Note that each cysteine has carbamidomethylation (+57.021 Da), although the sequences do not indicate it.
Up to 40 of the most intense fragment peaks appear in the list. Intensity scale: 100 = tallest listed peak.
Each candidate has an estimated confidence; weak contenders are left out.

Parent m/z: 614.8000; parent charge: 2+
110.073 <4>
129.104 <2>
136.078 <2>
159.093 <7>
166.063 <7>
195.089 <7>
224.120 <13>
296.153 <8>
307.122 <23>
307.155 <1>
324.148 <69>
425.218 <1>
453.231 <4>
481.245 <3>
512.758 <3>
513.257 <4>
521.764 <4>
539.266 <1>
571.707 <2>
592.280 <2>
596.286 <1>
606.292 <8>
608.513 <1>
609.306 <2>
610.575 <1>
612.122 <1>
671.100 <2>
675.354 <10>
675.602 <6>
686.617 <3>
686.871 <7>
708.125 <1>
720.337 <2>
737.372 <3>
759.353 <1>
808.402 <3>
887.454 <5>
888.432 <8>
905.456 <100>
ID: WHPAQQNGYK, confident
Mods: none
Monoisotopic mass: 1227.5785 Da
Precursor error: +5.6 ppm
Bond coverage: 6 of 9
Taxon: Homo sapiens
Precursor neutral mass: 1227.585 Da
Peaks accounted for: 110.07 -> Imm-H | 129.10 -> y1-H2O+ | 136.08 -> Imm-Y | 159.09 -> Imm-W | 296.15 -> a2+ | 324.15 -> b2+ | 425.22 -> internal PAQQ | 453.23 -> y8++ | 481.25 -> y4+ | 521.76 -> y9++ | 539.27 -> internal PAQQN | 592.28 -> y5-NH3+ | 596.29 -> internal PAQQNG | 606.29 -> parent-NH3++ | 609.31 -> y5+ | 720.34 -> y6-NH3+ | 737.37 -> y6+ | 808.40 -> y7+ | 888.43 -> y8-NH3+ | 905.46 -> y8+

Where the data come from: The sample under study is from Homo sapiens. The protein sample was treated with trypsin for digestion. Precursor fragmentation: HCD.